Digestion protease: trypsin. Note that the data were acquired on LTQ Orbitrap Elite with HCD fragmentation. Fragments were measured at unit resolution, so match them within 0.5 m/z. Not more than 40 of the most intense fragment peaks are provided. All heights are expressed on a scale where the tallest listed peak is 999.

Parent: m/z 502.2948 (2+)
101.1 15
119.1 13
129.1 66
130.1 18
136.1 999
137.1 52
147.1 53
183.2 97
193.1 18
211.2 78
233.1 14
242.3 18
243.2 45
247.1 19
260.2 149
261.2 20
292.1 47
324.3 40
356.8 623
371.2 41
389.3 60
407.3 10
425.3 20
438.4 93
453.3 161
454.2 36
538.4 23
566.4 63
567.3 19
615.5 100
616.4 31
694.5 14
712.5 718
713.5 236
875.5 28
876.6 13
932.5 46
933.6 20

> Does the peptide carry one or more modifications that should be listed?
None.

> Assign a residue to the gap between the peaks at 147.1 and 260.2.
With a residue mass of 113.1, leucine or isoleucine (L/I) matches the gap of 113.1.

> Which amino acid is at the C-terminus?
Lysine, written K.

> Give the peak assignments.
101.1 [a2]; 136.1 [Imm-Y]; 147.1 [y1]; 242.3 [y2-H2O]; 243.2 [y2-NH3]; 260.2 [y2]; 292.1 [b3]; 356.8 [y6++]; 438.4 [y7++]; 615.5 [y5]; 616.4 [y5 isotope]; 694.5 [y6-H2O]; 712.5 [y6]; 713.5 [y6 isotope]; 875.5 [y7]; 876.6 [y7 isotope]; 932.5 [y8]; 933.6 [y8 isotope]

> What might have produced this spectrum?
#1 AGYPIIELK (prob. 99%)

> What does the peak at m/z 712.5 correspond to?
The ion y6 accounts for m/z 712.5: the last 6 residues (PIIELK), charge 1+.